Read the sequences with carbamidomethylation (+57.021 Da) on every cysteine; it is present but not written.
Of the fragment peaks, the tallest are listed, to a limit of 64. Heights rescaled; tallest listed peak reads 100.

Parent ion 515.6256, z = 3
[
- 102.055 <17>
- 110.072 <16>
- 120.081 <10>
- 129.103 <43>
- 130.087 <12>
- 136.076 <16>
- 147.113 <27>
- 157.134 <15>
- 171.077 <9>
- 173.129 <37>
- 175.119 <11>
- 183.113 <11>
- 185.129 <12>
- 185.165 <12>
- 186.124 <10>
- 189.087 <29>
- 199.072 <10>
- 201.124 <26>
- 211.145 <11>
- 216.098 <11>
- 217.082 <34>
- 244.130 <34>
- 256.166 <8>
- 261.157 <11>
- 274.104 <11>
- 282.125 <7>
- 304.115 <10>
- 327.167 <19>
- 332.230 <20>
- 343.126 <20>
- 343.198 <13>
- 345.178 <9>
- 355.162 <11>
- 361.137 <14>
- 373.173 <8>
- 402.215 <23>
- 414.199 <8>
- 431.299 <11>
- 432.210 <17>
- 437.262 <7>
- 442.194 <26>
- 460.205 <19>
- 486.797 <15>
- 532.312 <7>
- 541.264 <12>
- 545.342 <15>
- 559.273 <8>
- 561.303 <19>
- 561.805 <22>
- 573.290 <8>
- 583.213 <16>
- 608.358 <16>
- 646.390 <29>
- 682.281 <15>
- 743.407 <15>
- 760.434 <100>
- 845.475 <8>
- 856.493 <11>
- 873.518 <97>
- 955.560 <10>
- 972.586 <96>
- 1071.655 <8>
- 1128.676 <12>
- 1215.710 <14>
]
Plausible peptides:
  ISESGVVINTNVGKK (0.99)
Modified residues: none
Molecular formula: C66H117N19O23
Organism: Mus musculus
Precursor neutral mass: 1543.855 Da
Order not fixed by the main ion series: I1-S2, G13-K14
Identified fragments: 102.055: imm(E); 129.103: y1-H2O; 130.087: y1-NH3; 147.113: y1; 173.129: a2; 183.113: b2-H2O; 186.124: internal GK; 189.087: internal SE-CO; 199.072: internal SE-H2O; 201.124: b2; 216.098: internal NT; 217.082: internal SE; 244.130: internal SGV; 256.166: internal GVV; 274.104: internal ESG; 304.115: internal SES; 332.230: y3; 343.198: internal SGVV; 361.137: internal SESG; 373.173: internal ESGV; 431.299: y4; 437.262: y8++; 486.797: y9++; 545.342: y5; 573.290: b6; 608.358: y12++; 646.390: y6; 743.407: y7-NH3; 760.434: y7; 856.493: y8-NH3; 873.518: y8; 955.560: y9-NH3; 972.586: y9; 1071.655: y10; 1128.676: y11; 1215.710: y12

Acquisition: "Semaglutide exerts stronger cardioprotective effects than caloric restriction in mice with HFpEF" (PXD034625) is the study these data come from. The sample was taken from Mus musculus. Digestion of the proteins employed trypsin. Tandem mass spectra were obtained by HCD.